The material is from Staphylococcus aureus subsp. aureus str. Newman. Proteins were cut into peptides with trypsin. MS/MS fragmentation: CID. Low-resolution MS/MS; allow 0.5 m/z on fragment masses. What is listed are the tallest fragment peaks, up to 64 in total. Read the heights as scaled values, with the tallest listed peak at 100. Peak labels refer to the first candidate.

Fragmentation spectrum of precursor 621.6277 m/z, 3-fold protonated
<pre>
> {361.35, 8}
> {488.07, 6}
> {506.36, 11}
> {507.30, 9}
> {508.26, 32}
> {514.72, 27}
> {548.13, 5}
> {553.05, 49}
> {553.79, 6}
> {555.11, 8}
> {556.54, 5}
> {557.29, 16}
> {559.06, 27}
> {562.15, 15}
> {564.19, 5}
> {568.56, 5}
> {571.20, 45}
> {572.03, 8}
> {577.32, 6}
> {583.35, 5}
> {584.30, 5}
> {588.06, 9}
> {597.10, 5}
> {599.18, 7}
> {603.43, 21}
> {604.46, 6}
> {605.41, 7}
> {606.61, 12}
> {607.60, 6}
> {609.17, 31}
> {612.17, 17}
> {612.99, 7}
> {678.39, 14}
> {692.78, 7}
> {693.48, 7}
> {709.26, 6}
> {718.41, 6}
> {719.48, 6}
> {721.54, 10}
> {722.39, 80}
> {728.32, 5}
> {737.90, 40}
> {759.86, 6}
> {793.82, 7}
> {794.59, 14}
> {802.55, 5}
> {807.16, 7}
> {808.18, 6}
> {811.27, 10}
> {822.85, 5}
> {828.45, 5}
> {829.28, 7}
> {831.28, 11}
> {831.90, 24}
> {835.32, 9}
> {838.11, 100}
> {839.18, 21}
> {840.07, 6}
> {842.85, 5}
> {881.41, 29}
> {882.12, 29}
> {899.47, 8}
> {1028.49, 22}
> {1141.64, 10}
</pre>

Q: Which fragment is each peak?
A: y3 +YC[Carbamidomethyl]R[Label:13C(6)15N(4)] = 508.26 | y5 +VD = 722.39 | y6 +I = 835.32 | y13++ = 831.90 | y13+++ = 555.11 | b8 = 899.47 | b9 +E = 1028.49 | b9++ = 514.72 | b10 +I = 1141.64 | b10++ = 571.20 | b12++ +VD = 678.39 | b13++ +Y = 759.86 | y12-H2O++ = 794.59 | b8-H2O = 881.41

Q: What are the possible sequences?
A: SIGK[Label:13C(6)15N(2)]QDFDEIVDYC[Carbamidomethyl]R[Label:13C(6)15N(4)]
Match confidence: confident, 99%
Not ruled out: -

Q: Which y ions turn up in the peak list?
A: y3, y5, y6 and y13.

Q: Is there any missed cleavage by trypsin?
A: The peptide contains none.

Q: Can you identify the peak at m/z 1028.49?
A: Ion b9 is the peak at m/z 1028.49: the first 9 residues (SIGKQDFDE), charge 1+.